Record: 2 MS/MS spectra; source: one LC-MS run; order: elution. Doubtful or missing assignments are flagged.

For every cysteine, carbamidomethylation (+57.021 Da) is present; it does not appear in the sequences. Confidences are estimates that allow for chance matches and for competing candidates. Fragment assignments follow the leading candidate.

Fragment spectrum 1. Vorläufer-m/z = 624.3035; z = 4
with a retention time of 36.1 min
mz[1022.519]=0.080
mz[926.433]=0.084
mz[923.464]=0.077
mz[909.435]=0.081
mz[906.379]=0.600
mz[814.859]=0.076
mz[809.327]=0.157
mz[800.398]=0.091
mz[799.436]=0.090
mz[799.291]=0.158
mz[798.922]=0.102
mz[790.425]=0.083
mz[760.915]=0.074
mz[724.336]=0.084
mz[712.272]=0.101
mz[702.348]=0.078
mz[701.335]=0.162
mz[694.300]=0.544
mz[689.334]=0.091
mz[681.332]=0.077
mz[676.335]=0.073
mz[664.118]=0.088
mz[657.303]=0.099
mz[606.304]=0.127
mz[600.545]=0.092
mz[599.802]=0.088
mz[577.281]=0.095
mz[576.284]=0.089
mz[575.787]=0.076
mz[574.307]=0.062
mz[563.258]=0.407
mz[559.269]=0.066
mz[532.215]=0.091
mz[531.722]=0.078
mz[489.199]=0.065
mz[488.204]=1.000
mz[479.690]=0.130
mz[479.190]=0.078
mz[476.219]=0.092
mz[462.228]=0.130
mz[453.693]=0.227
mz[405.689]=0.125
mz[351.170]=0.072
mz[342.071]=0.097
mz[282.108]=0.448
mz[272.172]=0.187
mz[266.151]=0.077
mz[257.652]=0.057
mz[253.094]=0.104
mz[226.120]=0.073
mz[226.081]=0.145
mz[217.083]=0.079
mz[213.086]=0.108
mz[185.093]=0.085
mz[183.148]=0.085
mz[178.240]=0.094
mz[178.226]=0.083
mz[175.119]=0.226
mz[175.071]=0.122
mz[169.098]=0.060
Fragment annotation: 175.119 y1, 272.172 y2, 799.291 y7, 462.228 b9++, 405.689 b8++, 798.922 b15++, 712.272 y6, 800.398 y8-H3PO4, 599.802 precursor-H3PO4++++, 185.093 b5+++, 1022.519 b10, 923.464 b9, 681.332 b7, 351.170 y7-H3PO4++
Top candidate: AKTDHGAEIVYKSPVVSGDTS[+79.9663]PR
Estimated confidence: fair, 70%
Also possible: AKTDHGAEIVYKSPVVSGDT[+79.9663]SPR (speculative, 10%); AKTDHGAEIVYKSPVVS[+79.9663]GDTSPR (speculative, 5%)
These differ only in where the modification sits.

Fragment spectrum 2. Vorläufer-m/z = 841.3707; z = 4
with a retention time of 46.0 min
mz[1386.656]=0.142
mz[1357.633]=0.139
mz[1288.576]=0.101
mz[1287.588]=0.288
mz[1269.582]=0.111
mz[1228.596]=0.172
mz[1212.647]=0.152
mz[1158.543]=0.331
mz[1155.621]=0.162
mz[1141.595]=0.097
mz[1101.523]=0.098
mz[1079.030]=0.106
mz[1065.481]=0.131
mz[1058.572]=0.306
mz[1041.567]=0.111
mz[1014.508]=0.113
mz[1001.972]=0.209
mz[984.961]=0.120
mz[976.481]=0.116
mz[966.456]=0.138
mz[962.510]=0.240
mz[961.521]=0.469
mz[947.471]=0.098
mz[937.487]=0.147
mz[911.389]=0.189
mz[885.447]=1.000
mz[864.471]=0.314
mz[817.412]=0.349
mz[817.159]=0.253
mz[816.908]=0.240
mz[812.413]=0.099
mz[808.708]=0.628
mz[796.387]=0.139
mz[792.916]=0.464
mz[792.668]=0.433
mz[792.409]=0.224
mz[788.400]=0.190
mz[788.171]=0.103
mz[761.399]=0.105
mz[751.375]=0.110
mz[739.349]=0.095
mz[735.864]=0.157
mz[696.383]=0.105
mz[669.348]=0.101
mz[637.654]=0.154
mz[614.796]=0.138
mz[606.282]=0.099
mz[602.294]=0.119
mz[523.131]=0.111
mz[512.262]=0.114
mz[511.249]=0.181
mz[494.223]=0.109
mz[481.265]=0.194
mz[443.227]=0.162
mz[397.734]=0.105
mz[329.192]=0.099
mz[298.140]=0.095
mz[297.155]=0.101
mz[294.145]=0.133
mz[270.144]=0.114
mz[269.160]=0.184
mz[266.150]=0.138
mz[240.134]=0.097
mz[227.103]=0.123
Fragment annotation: no assignments
Top candidate: no confident match

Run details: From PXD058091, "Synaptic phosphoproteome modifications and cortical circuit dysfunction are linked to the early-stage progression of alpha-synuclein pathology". The sample was sourced from Mus musculus. Experimental condition: strain: C57; material: sensorimotor cortex homogenate; treatment: alpha-synuclein preformed fibrils; time: 3 months post-injection; extract: phosphopeptide enrichment (PolyMAC). Digestion of the proteins employed trypsin. Spectra were recorded on Orbitrap Fusion Lumos using HCD fragmentation.